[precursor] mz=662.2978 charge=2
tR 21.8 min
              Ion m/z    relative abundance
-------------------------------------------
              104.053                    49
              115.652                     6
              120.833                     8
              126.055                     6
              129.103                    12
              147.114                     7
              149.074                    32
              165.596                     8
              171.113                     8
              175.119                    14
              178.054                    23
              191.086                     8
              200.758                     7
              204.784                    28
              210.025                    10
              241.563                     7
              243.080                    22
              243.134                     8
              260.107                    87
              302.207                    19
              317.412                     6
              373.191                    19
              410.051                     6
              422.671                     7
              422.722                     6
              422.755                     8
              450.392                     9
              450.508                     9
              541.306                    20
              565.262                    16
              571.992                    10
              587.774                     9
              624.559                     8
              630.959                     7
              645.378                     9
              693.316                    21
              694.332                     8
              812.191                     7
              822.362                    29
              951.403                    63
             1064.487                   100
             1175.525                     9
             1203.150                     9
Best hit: MQLEEQSSESR, probability 99%
Mods: none | Formula: C51H86N16O23S | Precursor mass error: +2.9 ppm | Matched intensity: 58% | Cleavages seen: 6 of 10 | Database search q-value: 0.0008 | Protein: Transcription factor E2F8 (E2F8, A0AVK6) | Taxon: Homo sapiens | Measured neutral mass: 1322.581 Da | Order not fixed by the main ion series: M1-Q2, S7-S10
Matched peaks:
y(1)	175.119
y(5)	565.262
y(6)	693.316
y(7)	822.362
y(8)	951.403
y(9)	1064.487
b(2)	260.107
b(3)	373.191
y(10)-NH3	1175.525
y(10)-H2O 2+	587.774
b(2)-NH3	243.080
LE internal	243.134
imm(M)	104.053

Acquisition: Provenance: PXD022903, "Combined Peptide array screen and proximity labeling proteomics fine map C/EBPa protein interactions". Material from Homo sapiens was analysed. Sample details: strain: NB4; material: cells; extract: neutravidin pulldown of biotinylated proteins; method: BioID, label-free DDA, Q Exactive HF-X. Protease: trypsin. Fragmentation by HCD.